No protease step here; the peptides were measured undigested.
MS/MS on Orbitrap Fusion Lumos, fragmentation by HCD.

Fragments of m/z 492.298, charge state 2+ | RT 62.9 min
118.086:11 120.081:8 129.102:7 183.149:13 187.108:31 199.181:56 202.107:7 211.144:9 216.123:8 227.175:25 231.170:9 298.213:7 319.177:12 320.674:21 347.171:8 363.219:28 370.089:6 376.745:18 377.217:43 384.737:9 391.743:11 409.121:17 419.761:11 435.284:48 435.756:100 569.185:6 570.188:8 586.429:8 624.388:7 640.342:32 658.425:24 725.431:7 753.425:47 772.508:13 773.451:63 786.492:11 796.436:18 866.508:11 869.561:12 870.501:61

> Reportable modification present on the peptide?
No reportable modification.

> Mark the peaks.
y1 +V 118.086
y2 +I 231.170
y6 658.425
y7 +D 773.451
y8 +P 870.501
y8²⁺ 435.756
b2 +LP 211.144
b6 640.342
b6²⁺ 320.674
b7 +L 753.425
b7²⁺ 377.217
b8 +I 866.508
a2 183.149
a7 725.431
int(LI-CO) 199.181
int(LI) 227.175

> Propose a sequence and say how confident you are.
LPDGRTLIV (almost certain)